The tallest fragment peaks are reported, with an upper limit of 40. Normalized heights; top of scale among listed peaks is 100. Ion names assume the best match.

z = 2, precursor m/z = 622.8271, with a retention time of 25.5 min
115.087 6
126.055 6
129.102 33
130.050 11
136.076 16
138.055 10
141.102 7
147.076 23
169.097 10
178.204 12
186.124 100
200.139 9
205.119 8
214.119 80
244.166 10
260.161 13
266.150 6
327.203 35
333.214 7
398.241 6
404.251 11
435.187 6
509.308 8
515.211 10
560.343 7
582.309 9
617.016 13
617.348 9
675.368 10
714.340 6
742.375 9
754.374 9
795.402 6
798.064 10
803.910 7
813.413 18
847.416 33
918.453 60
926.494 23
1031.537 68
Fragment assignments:
y2+	205.119
y3+	333.214
y4+	404.251
y6+	560.343
y7+	675.368
y9+	847.416
y10+	918.453
y11+	1031.537
b2+	214.119
b3+	327.203
b4+	398.241
a2+	186.124
int. AK	200.139
Call: NVIAGDDGVAKVS, probability 0.99
Chemical formula: C52H89N15O20
Mass error: -0.9 ppm
Cleavages seen: 8 of 12
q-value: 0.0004
Species: Physcomitrium patens
Observed mass: 1243.640 Da

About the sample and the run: The origin of the sample is Physcomitrium patens. Recorded for this sample: material: gametophore; extract: endogenous peptides. The analysis was done without digesting the sample with a protease. Note that the data were acquired on Q Exactive HF with HCD fragmentation.